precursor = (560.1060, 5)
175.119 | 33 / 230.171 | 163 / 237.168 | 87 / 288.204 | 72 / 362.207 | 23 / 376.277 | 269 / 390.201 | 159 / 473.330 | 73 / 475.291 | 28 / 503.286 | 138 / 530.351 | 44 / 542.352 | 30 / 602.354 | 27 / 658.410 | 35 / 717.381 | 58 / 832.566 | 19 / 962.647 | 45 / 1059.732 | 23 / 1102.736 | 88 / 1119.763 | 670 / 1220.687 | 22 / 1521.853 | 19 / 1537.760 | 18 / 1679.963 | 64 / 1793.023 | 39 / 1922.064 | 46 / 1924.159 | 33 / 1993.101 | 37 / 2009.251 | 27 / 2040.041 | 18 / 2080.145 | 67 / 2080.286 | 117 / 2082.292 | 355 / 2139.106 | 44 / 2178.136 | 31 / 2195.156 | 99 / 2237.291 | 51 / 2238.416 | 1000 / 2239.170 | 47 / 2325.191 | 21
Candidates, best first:
#1 (+229.16)-C(+57.02)LVDSAETK(+229.16)NHRPGN(+0.98)GAGPK(+229.16) [highly likely]
#2 (+229.16)-C(+57.02)LVDSAETK(+229.16)N(+0.98)HRPGNGAGPK(+229.16) [less likely]
Positional isomers that this scan does not fully resolve.
Precursor mass error: -0.7 ppm; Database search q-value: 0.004; Organism: Homo sapiens; Precursor neutral mass: 2795.494 Da
Peak annotations for the first candidate: 376.28 = y1, 230.17 = intact tag, 390.20 = b1, 503.29 = b2, 2195.16 = y17, 237.17 = y2 2+, 473.33 = y2, 2080.15 = y16, 717.38 = b4, 1922.06 = y14, 2139.11 = b15, 530.35 = y3, 1793.02 = y13, 1993.10 = y15, 658.41 = y5, 2178.14 = b16-H2O, 475.29 = a2, 602.35 = b3, 362.21 = a1

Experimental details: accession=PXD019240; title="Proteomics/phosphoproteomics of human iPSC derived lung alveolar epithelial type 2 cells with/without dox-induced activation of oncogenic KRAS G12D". Material from Homo sapiens was analysed. The sample: strain: iPSC line with NKX2-1 GFP and SFTPC tdTomato reporters; material: iPSC-derived alveolar epithelial type 2 cells; genotype: doxycycline-inducible KRAS G12D in AAVS1; extract: whole proteome; tmt mix: doxycycline vs vehicle. The protease used was trypsin. Measurements were performed with Q Exactive HF-X as the instrument. These are deconvoluted peaks, so an ion of higher charge, the precursor included, can appear at its 1+ m/z.